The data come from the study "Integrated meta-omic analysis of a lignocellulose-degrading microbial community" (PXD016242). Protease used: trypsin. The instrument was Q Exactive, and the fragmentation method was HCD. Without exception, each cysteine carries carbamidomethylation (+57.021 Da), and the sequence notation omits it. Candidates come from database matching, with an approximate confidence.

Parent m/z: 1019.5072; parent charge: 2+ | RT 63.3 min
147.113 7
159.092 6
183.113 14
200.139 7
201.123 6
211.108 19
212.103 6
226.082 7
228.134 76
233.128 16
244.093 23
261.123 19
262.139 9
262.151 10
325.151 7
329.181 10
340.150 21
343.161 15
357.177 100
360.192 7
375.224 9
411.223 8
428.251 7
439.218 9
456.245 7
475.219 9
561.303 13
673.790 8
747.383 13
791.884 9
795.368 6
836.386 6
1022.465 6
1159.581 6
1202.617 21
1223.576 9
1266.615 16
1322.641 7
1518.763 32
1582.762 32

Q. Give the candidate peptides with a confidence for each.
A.
#1 LNEVPYVDM(ox)TLWWLDK (prob. 0.99)

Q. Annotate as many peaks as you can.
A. y1 = 147.11; y2 = 262.14; y3 = 375.22; y4 = 561.30; y5 = 747.38; y9 = 1223.58; y10 = 1322.64; y12 = 1582.76; y12++ = 791.88; b2 = 228.13; b3 = 357.18; b4 = 456.25; y9-CH4SO = 1159.58; y12-CH4SO = 1518.76; b2-NH3 = 211.11; b3-NH3 = 340.15; b4-NH3 = 439.22; a2 = 200.14; a3 = 329.18; a4 = 428.25; int NE-H2O = 226.08; int PY-CO = 233.13; int NE = 244.09; int PY = 261.12; int NEV-H2O = 325.15; int NEV = 343.16; int VPY = 360.19; int PYVD = 475.22; immonium W = 159.09

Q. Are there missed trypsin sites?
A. Missed sites: 0.